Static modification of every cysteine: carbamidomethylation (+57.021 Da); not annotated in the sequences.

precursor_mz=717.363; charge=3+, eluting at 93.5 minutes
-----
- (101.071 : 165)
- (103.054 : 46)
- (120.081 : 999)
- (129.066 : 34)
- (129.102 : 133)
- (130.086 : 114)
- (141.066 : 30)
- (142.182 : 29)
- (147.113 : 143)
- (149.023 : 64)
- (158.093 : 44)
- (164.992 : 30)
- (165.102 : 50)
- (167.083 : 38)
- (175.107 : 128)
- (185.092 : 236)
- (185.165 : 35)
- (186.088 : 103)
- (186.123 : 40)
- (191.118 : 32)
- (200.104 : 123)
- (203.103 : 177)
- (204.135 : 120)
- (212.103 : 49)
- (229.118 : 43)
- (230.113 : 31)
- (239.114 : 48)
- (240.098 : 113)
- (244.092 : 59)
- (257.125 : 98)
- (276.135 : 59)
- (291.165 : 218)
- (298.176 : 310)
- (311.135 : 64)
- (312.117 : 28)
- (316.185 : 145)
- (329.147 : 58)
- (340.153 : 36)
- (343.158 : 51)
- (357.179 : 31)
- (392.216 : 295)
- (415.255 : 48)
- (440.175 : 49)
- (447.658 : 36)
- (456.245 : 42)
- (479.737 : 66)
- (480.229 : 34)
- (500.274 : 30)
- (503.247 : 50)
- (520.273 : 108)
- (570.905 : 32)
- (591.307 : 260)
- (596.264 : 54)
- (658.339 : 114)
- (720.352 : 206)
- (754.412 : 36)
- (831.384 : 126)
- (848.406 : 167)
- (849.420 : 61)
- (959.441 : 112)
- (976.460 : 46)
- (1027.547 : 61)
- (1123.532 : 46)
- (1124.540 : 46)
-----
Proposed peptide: TTLVQDLANAFQQEAQTSGK
Conf.: 99%
Chemical formula: C91H148N26O34 | Calculated mass: 2149.0651 Da | Observed mass: 2149.067 Da | Residues whose order the peaks leave open: Q5-D6, L7-A10
Matched peaks: F immonium 120.081; b3-18 298.176; y4 392.216; y6 591.307; b2-18 185.092; y3 291.165; y7 720.352; b2 203.103; y8 848.406; Q immonium 101.071; b3 316.185; y1 147.113; y1-18 129.102; a2 175.107; y8-17 831.384; internal AQ 200.104; y2 204.135; b6 658.339; y1-17 130.086; y9-17 959.441; y5 520.273; internal AN 186.088; internal QQ 257.125; y9-18^2+ 479.737; internal QEA-18 311.135; b10 1027.547; internal QD 244.092; internal FQ 276.135; internal QEA 329.147; internal VQD 343.158; y5-17 503.247; internal QT-18 212.103; b4 415.255; y9 976.460; y10 iso1 1124.540; y10 1123.532; internal AN-28 158.093; internal DL 229.118; internal LVQD 456.245; y2-18 186.123; b7-17 754.412; y9-17^2+ 480.229; internal QDL 357.179; internal QT 230.113

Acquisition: This sample is of Homo sapiens origin. Conditions of this sample: material: primary macrophages; treatment: influenza A virus infection (H3N2 Udorn); time: 6 h; extract: phosphopeptide enrichment (iron affinity); method: Q Exactive positive DDA top10 HCD, 110 min gradient. Method used for fragmentation: HCD.